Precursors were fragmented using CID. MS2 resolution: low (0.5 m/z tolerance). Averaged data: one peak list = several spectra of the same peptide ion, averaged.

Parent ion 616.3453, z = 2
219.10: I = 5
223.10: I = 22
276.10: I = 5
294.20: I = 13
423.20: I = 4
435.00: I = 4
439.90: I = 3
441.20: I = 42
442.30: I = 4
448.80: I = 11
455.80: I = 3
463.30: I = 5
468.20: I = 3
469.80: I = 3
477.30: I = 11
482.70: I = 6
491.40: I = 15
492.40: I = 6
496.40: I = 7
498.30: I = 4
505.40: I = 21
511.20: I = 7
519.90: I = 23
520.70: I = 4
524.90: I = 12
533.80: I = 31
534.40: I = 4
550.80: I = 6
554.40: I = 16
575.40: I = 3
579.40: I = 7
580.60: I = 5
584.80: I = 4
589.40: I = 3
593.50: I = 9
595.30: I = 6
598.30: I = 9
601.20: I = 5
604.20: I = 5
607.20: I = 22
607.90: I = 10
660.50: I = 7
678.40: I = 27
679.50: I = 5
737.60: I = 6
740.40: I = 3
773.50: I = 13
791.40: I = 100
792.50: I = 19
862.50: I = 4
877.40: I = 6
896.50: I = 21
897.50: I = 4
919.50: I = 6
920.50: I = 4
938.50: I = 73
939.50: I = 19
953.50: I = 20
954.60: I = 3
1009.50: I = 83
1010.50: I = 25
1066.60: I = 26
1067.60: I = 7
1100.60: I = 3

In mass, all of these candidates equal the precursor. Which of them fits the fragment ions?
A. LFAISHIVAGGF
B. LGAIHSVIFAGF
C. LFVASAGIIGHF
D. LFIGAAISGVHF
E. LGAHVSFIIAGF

The peptide is LGAIHSVIFAGF (B).

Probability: 99%
Peak annotations:
223.10 y2+ +GF
294.20 y3+ +A
441.20 y4+ +F
554.40 y5+ +I
740.40 y7+ +SV
877.40 y8+ +H
579.40 b6+
678.40 b7+ +V
791.40 b8+ +I
938.50 b9+ +F
1009.50 b10+ +A
505.40 b10++
1066.60 b11+ +G
533.80 b11++
276.10 y3-H2O+
423.20 y4-H2O+
1100.60 y11-H2O+
660.50 b7-H2O+
773.50 b8-H2O+
607.20 precursor-H2O++
442.30 y4+ isotope
679.50 b7+ isotope
792.50 b8+ isotope
939.50 b9+ isotope
1010.50 b10+ isotope
1067.60 b11+ isotope